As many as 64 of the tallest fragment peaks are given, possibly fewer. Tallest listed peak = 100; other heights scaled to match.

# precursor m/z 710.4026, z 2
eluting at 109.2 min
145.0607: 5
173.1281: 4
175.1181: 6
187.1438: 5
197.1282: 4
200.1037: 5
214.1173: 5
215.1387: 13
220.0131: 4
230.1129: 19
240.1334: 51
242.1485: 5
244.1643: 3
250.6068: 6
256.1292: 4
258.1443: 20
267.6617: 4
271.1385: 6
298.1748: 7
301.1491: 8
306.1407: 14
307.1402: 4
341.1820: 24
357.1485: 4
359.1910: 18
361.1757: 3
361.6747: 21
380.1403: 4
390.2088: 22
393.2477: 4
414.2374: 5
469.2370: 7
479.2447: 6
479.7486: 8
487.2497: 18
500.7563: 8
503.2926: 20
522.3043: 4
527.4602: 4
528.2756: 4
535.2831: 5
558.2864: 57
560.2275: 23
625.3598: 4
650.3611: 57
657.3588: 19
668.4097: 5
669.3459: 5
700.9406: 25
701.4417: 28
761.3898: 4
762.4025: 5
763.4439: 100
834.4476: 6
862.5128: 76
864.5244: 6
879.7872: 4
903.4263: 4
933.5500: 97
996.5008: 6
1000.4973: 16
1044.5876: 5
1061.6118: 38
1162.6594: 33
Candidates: {"[Carbamyl]-TITQAVIFLNTR": "50%", "[Carbamyl]-TITQAVIFINTR": "50%"}
Assignments for the leading candidate: y1 175.1181, y3 390.2088, y4 503.2926, y5 650.3611, y6 763.4439, y7 862.5128, y8 933.5500, y9 1061.6118, y10 1162.6594, b1 145.0607, b2 258.1443, b3 359.1910, b4 487.2497, b5 558.2864, b6 657.3588, y9-NH3 1044.5876, y9-H2O++ 522.3043, b2-H2O 240.1334, b3-H2O 341.1820, b4-H2O 469.2370, internal IT-CO 187.1438, internal IT-H2O 197.1282, internal QA 200.1037, internal IT 215.1387, internal TQ 230.1129, internal TQA 301.1491, internal ITQA 414.2374

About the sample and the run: Organism(s): Homo sapiens. The fragments were produced by HCD.